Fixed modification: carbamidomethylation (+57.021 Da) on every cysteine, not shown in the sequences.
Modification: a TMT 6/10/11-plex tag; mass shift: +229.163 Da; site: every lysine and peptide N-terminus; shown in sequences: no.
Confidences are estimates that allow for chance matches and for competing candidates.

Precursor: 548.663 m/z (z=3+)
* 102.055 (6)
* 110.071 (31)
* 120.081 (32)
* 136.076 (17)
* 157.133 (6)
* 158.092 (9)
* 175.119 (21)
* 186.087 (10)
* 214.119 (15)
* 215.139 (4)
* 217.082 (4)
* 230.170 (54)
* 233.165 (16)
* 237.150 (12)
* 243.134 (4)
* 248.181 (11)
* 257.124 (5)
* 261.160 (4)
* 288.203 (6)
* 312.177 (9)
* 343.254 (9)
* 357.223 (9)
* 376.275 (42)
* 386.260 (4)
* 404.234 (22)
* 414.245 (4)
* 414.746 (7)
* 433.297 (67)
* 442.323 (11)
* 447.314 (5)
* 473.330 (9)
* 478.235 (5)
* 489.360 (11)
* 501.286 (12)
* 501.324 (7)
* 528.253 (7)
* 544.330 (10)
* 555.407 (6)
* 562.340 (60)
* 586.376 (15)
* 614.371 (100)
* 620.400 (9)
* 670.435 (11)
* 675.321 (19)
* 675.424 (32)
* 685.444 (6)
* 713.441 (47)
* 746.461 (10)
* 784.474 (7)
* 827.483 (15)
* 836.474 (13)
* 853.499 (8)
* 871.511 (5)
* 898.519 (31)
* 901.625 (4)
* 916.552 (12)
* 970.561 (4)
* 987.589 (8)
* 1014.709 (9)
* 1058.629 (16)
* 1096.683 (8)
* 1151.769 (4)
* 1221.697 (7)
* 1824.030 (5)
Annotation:
m/z 376.28: y1
m/z 433.30: y2
m/z 562.34: y3
m/z 675.42: y4
m/z 746.46: y5
m/z 404.23: b2
m/z 501.29: b3
m/z 614.37: b4
m/z 713.44: b5
m/z 827.48: b6
m/z 898.52: b7
m/z 544.33: y3-H2O
m/z 586.38: a4
m/z 685.44: a5
m/z 158.09: internal NA-CO
m/z 186.09: internal NA
m/z 214.12: internal VN
m/z 215.14: internal LE-CO
m/z 243.13: internal LE
m/z 257.12: internal NAA
m/z 102.06: immonium E
m/z 230.17: tag ion
Possible identities:
1) SSPLVNAALEGK (99%)
Formula: C67[13C]8H128N16[15N]2O22 | Theoretical neutral mass: 1642.9660 Da | Backbone bonds with an ion: 10 of 11 | Protein: von Willebrand factor A domain-containing protein 8 (VWA8, A3KMH1) | Neutral mass: 1642.967 Da | Residues the ladder does not order: S1-S2

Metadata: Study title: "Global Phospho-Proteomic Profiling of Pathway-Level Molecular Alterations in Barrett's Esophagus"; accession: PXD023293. Species sampled: Homo sapiens. Experimental condition: material: esophageal biopsy; multiplexed: Barrett's esophagus, paired adjacent normal and non-Barrett's control biopsies. The peptides come from proteins digested with trypsin. The instrument in this experiment was Q Exactive HF-X. Peaks come from MaxQuant's processed lists, in which most multiply charged fragments are given as 1+.